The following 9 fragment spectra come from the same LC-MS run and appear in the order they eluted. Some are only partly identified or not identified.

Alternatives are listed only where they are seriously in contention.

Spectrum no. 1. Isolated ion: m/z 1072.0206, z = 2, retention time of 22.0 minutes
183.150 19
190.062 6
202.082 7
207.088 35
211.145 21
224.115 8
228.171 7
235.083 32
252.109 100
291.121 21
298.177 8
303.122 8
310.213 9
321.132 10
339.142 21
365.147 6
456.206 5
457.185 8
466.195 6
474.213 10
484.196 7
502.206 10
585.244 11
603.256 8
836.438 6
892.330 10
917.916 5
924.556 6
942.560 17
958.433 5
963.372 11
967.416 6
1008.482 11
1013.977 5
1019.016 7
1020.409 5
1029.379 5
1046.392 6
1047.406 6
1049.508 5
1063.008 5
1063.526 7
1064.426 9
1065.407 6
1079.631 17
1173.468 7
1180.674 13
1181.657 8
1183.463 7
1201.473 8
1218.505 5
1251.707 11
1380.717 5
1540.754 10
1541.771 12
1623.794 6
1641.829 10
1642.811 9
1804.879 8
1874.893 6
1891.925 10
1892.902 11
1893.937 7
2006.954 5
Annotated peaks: no ion series assigned
Proposed peptide: unidentified

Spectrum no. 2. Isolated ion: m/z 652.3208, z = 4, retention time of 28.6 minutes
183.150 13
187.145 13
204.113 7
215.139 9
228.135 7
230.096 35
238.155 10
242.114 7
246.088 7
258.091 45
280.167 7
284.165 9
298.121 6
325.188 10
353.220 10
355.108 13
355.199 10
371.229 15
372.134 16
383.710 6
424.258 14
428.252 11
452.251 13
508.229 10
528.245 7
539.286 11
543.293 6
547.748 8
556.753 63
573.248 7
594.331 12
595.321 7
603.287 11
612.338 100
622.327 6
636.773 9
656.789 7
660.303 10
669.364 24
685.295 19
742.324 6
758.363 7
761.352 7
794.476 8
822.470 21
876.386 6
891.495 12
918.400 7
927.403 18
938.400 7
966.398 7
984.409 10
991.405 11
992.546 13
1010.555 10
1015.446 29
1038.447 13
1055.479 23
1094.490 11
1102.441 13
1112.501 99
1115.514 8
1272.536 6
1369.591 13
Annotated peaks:
| m/z | ion |
|---|---|
| 573.248 | y4 |
| 758.363 | y5 +K(+57.02) |
| 918.400 | y6 +C(+57.02) |
| 1015.446 | y7 +P |
| 508.229 | y7++ |
| 1112.501 | y8 +P |
| 556.753 | y8++ |
| 1272.536 | y9 +C(+57.02) |
| 636.773 | y9++ |
| 1369.591 | y10 +P |
| 685.295 | y10++ |
| 742.324 | y11++ +N |
| 371.229 | b3 +KLE |
| 612.338 | b6 +PSG |
| 355.199 | b7++ +P |
| 822.470 | b8 +I |
| 1010.555 | b10 +ST |
| 1094.490 | y8-H2O |
| 547.748 | y8-H2O++ |
| 353.220 | b3-H2O |
| 594.331 | b6-H2O |
| 891.495 | b9-H2O |
| 992.546 | b10-H2O |
| 794.476 | a8 |
| 187.145 | int TI-CO |
| 215.139 | int TI |
| 228.135 | int IN |
| 230.096 | int PC(+57.02)-CO |
| 242.114 | int PSG |
| 258.091 | int PC(+57.02) |
| 325.188 | int INP |
| 372.134 | int NPC(+57.02) |
| 452.251 | int PSGPI |
| 539.286 | int PSGPIS |
Proposed peptide: KLEPSGPISTINPC(+57.02)PPC(+57.02)K(+57.02)EC(+57.02)HK (prob. 75%); alternatively something unlisted (prob. 25%)

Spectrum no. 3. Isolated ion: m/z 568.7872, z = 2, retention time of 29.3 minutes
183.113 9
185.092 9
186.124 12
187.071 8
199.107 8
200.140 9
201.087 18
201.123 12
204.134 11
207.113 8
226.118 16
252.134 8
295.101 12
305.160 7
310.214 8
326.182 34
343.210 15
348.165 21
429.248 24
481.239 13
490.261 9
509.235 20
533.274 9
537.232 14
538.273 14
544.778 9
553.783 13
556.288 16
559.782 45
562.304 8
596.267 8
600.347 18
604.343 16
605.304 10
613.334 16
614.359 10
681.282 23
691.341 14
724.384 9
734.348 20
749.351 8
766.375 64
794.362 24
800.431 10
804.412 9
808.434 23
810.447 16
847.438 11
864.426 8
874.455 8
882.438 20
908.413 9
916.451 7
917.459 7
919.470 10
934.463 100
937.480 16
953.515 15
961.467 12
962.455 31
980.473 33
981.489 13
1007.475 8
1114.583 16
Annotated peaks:
| m/z | ion |
|---|---|
| 343.210 | y3 +PAR |
| 600.347 | y6 +SGI |
| 533.274 | y10++ |
| 537.232 | b5 |
| 681.282 | b7 +SG |
| 794.362 | b8 +I |
| 962.455 | b10 +PA |
| 326.182 | y3-NH3 |
| 734.348 | y7-NH3 |
| 847.438 | y8-NH3 |
| 961.467 | y9-NH3 |
| 481.239 | y9-NH3++ |
| 509.235 | a5 |
| 766.375 | a8 |
| 934.463 | a10 |
| 559.782 | precursor-H2O++ |
Proposed peptide: ASNLESGIPAR with a sodium ion in place of a proton (+21.982 Da); the site is not settled (prob. 90%)

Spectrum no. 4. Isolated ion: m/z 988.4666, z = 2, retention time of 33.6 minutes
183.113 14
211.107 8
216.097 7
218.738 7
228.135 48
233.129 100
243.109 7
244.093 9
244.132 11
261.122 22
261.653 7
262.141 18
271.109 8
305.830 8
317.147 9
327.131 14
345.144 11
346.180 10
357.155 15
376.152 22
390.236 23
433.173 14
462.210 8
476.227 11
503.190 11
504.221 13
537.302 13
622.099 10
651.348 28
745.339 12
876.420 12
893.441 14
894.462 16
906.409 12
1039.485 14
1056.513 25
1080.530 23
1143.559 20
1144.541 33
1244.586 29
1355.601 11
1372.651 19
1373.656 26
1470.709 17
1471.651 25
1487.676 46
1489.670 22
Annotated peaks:
| m/z | ion |
|---|---|
| 262.141 | y2 +DK |
| 390.236 | y3 +K |
| 537.302 | y4 +F |
| 651.348 | y5 +N |
| 893.441 | y7 +NQ |
| 1056.513 | y8 +Y |
| 1244.586 | y10 +TS |
| 1372.651 | y12 +GA |
| 1487.676 | y13 +N(+0.98) |
| 228.135 | b2 +IN |
| 244.132 | y2-H2O |
| 876.420 | y7-NH3 |
| 1039.485 | y8-NH3 |
| 211.107 | b2-NH3 |
| 906.409 | b16-NH3++ |
| 233.129 | int PY-CO |
| 243.109 | int NQ |
| 244.093 | int N(+0.98)GA |
| 261.122 | int PY |
| 317.147 | int GATS |
| 345.144 | int N(+0.98)GAT |
| 357.155 | int NQN |
| 376.152 | int PYN(+0.98) |
| 433.173 | int PYN(+0.98)G |
| 504.221 | int NQNF |
| 1373.656 | y12 isotope |
Proposed peptide: INPYN(+0.98)GATSYNQNFKDK at M+1 (prob. 90%)

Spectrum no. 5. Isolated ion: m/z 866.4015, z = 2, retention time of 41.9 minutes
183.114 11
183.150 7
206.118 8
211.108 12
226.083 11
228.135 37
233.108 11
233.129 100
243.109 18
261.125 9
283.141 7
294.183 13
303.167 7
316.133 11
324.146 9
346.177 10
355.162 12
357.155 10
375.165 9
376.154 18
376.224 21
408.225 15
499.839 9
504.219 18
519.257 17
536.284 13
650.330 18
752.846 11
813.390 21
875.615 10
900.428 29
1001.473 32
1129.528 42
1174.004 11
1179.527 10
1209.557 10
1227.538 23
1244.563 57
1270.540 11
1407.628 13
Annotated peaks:
| m/z | ion |
|---|---|
| 294.183 | y2 +FK |
| 408.225 | y3 +N |
| 536.284 | y4 +Q |
| 650.330 | y5 +N |
| 813.390 | y6 +Y |
| 900.428 | y7 +S |
| 1001.473 | y8 +T |
| 1129.528 | y10 +GA |
| 1244.563 | y11 +N(+0.98) |
| 1407.628 | y12 +Y |
| 752.846 | y13++ +P |
| 228.135 | b2 +IN |
| 519.257 | y4-NH3 |
| 1227.538 | y11-NH3 |
| 211.108 | b2-NH3 |
| 233.129 | int PY-CO |
| 243.109 | int NQ |
| 261.125 | int PY |
| 357.155 | int NQN |
| 375.165 | int NPY |
| 376.154 | int PYN(+0.98) |
| 504.219 | int NQNF |
Proposed peptide: INPYN(+0.98)GATSYNQNFK (prob. 99%)

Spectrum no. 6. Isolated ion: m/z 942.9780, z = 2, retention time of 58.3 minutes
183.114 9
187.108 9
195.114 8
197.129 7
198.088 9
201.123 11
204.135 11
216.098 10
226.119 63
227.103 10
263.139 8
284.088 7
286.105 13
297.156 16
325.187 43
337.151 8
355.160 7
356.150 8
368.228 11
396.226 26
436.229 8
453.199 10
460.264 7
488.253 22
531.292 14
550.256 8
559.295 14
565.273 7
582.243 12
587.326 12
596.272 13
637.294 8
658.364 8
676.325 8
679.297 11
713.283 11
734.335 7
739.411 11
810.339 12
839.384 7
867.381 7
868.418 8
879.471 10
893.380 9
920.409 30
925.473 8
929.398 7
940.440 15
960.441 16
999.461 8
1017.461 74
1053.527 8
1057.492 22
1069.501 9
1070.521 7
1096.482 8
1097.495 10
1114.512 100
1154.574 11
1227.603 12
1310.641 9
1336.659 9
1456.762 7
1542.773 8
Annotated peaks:
| m/z | ion |
|---|---|
| 204.135 | y1 +K(+57.02) |
| 436.229 | y3 +MT |
| 565.273 | y4 +E |
| 920.409 | y7 +PEE |
| 1017.461 | y8 +P |
| 1114.512 | y9 +P |
| 1227.603 | y10 +L |
| 297.156 | b3 +APQ |
| 396.226 | b4 +V |
| 559.295 | b5 +Y |
| 658.364 | b6 +V |
| 187.108 | y1-NH3 |
| 999.461 | y8-H2O |
| 1096.482 | y9-H2O |
| 1097.495 | y9-NH3 |
| 325.187 | int PQV |
| 356.150 | int PEE |
| 453.199 | int PPEE |
| 488.253 | int PQVY |
| 550.256 | int PPPEE |
| 582.243 | int PPEEE |
| 587.326 | int PQVYV |
| 679.297 | int PPPEEE |
| 713.283 | int PPEEEM |
Proposed peptide: APQVYVLPPPEEEMTK(+57.02) (prob. 65%); alternatively APQVYVLPPPEEEM(+57.02)TK (prob. 5%); alternatively something unlisted (prob. 30%)

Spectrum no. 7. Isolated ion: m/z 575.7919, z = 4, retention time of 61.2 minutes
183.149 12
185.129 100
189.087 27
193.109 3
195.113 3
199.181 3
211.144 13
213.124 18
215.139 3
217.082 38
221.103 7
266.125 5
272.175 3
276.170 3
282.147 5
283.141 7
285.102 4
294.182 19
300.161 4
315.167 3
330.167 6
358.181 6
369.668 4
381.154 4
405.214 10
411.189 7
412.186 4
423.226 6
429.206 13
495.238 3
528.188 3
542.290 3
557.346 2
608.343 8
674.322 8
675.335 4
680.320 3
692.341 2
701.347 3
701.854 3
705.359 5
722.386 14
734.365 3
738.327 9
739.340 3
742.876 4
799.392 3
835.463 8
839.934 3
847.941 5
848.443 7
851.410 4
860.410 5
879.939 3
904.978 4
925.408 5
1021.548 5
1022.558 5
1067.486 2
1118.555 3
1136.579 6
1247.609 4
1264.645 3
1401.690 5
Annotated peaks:
| m/z | ion |
|---|---|
| 294.182 | y2 +FK |
| 423.226 | y3 +E |
| 608.343 | y5 +GK |
| 722.386 | y6 +N |
| 835.463 | y7 +L |
| 1021.548 | y8 +W |
| 1136.579 | y9 +D |
| 1264.645 | y10 +Q |
| 1401.690 | y11 +H |
| 701.347 | y11++ |
| 879.939 | y14++ +PIM(+15.99) |
| 213.124 | b2 +(+26.02)-SV |
| 300.161 | b3 +S |
| 429.206 | b4 +E |
| 542.290 | b5 +L |
| 276.170 | y2-H2O |
| 405.214 | y3-H2O |
| 705.359 | y6-NH3 |
| 1118.555 | y9-H2O |
| 1247.609 | y10-NH3 |
| 692.341 | y11-H2O++ |
| 847.941 | y14-CH4SO++ |
| 195.113 | b2-H2O |
| 282.147 | b3-H2O |
| 411.189 | b4-H2O |
| 185.129 | a2 |
| 183.149 | int LP-CO |
| 189.087 | int SE-CO |
| 211.144 | int LP |
| 217.082 | int SE |
| 266.125 | int HQ |
| 285.102 | int M(+15.99)H |
| 315.167 | int GKE |
| 330.167 | int SEL |
| 358.181 | int PIM(+15.99) |
| 381.154 | int HQD |
| 495.238 | int PIM(+15.99)H |
| 528.188 | int M(+15.99)HQD |
| 738.327 | int PIM(+15.99)HQD |
| 701.854 | y11++ isotope |
| 848.443 | y14-CH4SO++ isotope |
| 1022.558 | y8 isotope |
Proposed peptide: (+26.02)-SVSELPIM(+15.99)HQDWLNGKEFK (prob. 80%); alternatively something unlisted (prob. 20%)

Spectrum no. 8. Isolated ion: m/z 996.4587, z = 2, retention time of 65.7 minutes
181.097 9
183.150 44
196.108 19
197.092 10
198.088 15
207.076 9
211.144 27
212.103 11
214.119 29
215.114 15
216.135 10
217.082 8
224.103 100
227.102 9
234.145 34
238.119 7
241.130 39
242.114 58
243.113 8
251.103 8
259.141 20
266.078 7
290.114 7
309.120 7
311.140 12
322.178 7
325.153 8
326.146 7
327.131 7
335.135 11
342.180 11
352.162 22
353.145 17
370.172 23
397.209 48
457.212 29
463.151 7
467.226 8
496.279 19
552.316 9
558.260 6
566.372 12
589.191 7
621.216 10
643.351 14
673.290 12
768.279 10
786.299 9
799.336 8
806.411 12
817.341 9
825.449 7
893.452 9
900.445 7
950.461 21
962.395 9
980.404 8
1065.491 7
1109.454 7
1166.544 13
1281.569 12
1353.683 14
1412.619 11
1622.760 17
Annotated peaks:
| m/z | ion |
|---|---|
| 234.145 | y2 +SK |
| 397.209 | y3 +Y |
| 496.279 | y4 +V |
| 643.351 | y5 +F |
| 806.411 | y6 +Y |
| 893.452 | y7 +S |
| 950.461 | y8 +G |
| 1065.491 | y9 +D |
| 1166.544 | y10 +T |
| 1281.569 | y11 +D |
| 1412.619 | y12 +M |
| 1622.760 | y14 +PI |
| 242.114 | b2 +(+26.02)-NT |
| 370.172 | b3 +Q |
| 467.226 | b4 +P |
| 216.135 | y2-H2O |
| 224.103 | b2-H2O |
| 352.162 | b3-H2O |
| 353.145 | b3-NH3 |
| 214.119 | a2 |
| 342.180 | a3 |
| 183.150 | int PI-CO |
| 211.144 | int PI |
| 217.082 | int DT |
| 251.103 | int SY |
| 311.140 | int YF |
| 457.212 | int PIMD |
| 463.151 | int MDTD |
| 558.260 | int PIMDT |
| 673.290 | int PIMDTD |
Proposed peptide: (+26.02)-NTQPIMDTDGSYFVYSK (prob. 90%)

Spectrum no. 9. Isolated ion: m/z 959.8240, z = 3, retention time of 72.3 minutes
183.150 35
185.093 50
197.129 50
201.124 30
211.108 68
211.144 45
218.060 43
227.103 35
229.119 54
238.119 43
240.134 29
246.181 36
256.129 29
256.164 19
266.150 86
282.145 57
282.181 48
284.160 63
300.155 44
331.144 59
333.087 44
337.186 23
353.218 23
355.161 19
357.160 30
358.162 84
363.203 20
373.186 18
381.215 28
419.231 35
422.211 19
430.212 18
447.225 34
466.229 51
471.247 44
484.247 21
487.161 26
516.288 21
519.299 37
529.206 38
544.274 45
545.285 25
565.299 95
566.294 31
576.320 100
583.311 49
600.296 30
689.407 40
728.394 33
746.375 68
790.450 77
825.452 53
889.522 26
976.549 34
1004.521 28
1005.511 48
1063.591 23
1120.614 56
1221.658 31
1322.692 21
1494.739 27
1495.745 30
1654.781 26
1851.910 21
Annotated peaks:
| m/z | ion |
|---|---|
| 246.181 | y2 +VK |
| 519.299 | y4 +C(+57.02)L |
| 576.320 | y5 +G |
| 689.407 | y6 +L |
| 790.450 | y7 +T |
| 889.522 | y8 +V |
| 976.549 | y9 +S |
| 1063.591 | y10 +S |
| 1120.614 | y11 +G |
| 1221.658 | y12 +T |
| 1322.692 | y13 +T |
| 1494.739 | y15 +GD |
| 1654.781 | y16 +C(+57.02) |
| 229.119 | b2 +(+26.02)-TT |
| 300.155 | b3 +A |
| 484.247 | b5 +PS |
| 583.311 | b6 +V |
| 746.375 | b7 +Y |
| 211.108 | b2-H2O |
| 282.145 | b3-H2O |
| 466.229 | b5-H2O |
| 565.299 | b6-H2O |
| 201.124 | a2 |
| 183.150 | int PL-CO |
| 185.093 | int PS |
| 197.129 | int PV |
| 211.144 | int PL |
| 218.060 | int C(+57.02)G |
| 238.119 | int APS-H2O |
| 256.129 | int APS |
| 266.150 | int PSV-H2O |
| 282.181 | int PLA |
| 284.160 | int PSV |
| 331.144 | int LGC(+57.02) |
| 333.087 | int C(+57.02)GD |
| 357.160 | int PVC(+57.02) |
| 430.212 | int GC(+57.02)LV |
| 447.225 | int PSVY |
| 529.206 | int PVC(+57.02)GD |
| 1495.745 | y15 isotope |
Proposed peptide: (+26.02)-TTAPSVYPLAPVC(+57.02)GDTTGSSVTLGC(+57.02)LVK (prob. 90%)

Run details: Digestion of the proteins employed trypsin. Precursors were fragmented using HCD; instrument: Q Exactive.